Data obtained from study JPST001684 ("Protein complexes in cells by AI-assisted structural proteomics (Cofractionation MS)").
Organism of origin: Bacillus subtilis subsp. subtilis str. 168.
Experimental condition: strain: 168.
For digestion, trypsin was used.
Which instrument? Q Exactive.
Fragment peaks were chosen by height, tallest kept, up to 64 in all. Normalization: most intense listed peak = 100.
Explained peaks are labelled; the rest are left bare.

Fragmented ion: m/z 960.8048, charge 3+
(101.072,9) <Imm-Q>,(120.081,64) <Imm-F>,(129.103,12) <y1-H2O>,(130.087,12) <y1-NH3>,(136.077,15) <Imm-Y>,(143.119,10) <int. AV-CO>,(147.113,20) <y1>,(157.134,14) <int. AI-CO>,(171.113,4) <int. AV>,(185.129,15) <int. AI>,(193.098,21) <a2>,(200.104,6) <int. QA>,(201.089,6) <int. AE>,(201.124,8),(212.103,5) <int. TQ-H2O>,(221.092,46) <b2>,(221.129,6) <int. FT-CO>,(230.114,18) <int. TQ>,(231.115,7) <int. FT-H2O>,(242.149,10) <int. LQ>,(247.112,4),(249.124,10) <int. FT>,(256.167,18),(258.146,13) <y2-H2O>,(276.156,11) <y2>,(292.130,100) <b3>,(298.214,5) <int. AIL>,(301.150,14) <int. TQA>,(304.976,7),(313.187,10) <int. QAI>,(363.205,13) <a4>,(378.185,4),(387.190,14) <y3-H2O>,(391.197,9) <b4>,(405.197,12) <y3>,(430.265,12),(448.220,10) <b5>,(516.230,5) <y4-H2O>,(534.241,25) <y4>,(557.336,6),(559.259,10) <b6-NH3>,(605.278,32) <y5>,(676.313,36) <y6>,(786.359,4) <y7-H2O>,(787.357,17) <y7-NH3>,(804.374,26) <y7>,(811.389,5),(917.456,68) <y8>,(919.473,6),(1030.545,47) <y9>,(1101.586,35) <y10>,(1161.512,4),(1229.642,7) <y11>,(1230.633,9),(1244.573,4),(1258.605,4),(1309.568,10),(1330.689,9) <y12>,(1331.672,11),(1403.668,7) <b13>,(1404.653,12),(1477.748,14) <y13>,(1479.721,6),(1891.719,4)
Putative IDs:
* GYAVGQFNLNN[Ammonia-loss]LEFTQAILQAAEEEK, probability 20%
* GYAVGQFNLN[Ammonia-loss]NLEFTQAILQAAEEEK, probability 20%
* GYAVGQFN[Ammonia-loss]LNNLEFTQAILQAAEEEK, probability 20%
* GYAVGQ[Ammonia-loss]FNLNNLEFTQAILQAAEEEK, probability 15%
Measured neutral mass: 2879.393 Da